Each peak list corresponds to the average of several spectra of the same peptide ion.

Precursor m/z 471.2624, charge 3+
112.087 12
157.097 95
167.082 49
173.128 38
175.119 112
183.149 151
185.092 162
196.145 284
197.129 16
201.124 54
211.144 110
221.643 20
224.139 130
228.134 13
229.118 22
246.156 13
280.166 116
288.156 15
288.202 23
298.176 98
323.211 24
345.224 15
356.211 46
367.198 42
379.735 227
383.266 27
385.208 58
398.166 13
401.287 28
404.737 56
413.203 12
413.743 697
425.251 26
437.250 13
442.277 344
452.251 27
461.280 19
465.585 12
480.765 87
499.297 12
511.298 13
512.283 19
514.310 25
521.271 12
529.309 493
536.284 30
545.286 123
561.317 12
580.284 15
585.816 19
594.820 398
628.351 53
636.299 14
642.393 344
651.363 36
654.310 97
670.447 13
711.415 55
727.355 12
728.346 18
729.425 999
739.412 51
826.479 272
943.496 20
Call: SPC(cam)KLPSLSPVAR
Match probability: 0.99
Mods: carbamidomethylation on C3
Peak assignments:
112.087: Imm-R-NH3
157.097: a2
167.082: b2-H2O
173.128: int. SL-CO
175.119: y1
183.149: int. LP-CO
185.092: b2
197.129: int. PV
201.124: int. SL
211.144: int. LP
221.643: y4^2+
246.156: y2
280.166: int. LPS-H2O
288.156: int. SLS
298.176: int. LPS
345.224: y3
356.211: y7-H2O^2+
385.208: int. PSLS
404.737: y8-H2O^2+
413.743: y8^2+
425.251: y4-NH3
442.277: y4
461.280: y9-H2O^2+
465.585: precursor-NH3^3+
511.298: y5-H2O
512.283: y5-NH3
529.309: y5
642.393: y6
711.415: y7-H2O
729.425: y7
826.479: y8

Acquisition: organism=Homo sapiens. MS/MS fragmentation: HCD.